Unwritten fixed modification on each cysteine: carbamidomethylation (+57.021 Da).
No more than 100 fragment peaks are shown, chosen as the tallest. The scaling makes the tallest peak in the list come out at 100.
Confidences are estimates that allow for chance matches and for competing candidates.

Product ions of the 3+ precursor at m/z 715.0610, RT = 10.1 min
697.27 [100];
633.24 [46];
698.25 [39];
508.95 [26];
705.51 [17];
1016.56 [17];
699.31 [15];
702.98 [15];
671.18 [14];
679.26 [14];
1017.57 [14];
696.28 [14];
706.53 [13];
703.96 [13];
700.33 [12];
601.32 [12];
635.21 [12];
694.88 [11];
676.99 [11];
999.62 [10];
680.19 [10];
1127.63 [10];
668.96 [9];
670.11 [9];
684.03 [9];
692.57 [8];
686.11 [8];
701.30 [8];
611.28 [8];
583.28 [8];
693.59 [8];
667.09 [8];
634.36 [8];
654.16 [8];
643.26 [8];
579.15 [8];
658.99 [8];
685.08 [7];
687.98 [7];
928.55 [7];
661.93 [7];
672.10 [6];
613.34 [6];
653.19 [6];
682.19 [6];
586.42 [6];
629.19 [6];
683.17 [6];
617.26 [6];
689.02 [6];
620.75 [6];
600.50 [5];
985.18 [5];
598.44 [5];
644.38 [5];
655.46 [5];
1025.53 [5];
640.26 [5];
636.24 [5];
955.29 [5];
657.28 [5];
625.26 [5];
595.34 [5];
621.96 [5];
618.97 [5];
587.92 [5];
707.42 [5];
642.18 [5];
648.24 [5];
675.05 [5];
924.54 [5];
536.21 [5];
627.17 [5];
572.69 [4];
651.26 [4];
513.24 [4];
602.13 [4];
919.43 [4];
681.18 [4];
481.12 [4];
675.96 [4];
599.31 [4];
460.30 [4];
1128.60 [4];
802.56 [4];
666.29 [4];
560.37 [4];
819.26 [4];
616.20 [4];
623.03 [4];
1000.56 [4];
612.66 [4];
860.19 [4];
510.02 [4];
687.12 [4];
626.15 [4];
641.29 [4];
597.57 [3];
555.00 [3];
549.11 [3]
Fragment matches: 508.95 (y9++); 1016.56 (y9); 676.99 (y18+++); 999.62 (b9); 1127.63 (b10); 928.55 (b8); 617.26 (b5); 919.43 (y8); 1128.60 (b10 M+1); 1000.56 (b9 M+1)
Call: DRTFPTPIAKPPVFTGKDR - good
Molecular formula: C98H155N27O27; Monoisotopic mass: 2142.1586 Da; From protein: Lipoamide acyltransferase component of branched-chain alpha-keto acid dehydrogenase complex, mitochondrial (Dbt, P53395); Protein's organism: Mus musculus; Precursor neutral mass: 2142.161 Da

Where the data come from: Organism: Mus musculus. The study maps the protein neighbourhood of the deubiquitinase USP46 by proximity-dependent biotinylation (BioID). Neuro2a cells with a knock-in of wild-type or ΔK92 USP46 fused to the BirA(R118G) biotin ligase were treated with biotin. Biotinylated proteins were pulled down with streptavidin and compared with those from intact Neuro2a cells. Sample details: strain: Neuro2a; material: cells; treatment: biotin; extract: streptavidin pull-down, SDS-PAGE gel slice, in-gel trypsin digest; method: nanoLC C18, LTQ-Orbitrap Velos Pro, data-dependent CID. For digestion, trypsin was used. The fragment scans are low resolution (about ±0.5 m/z).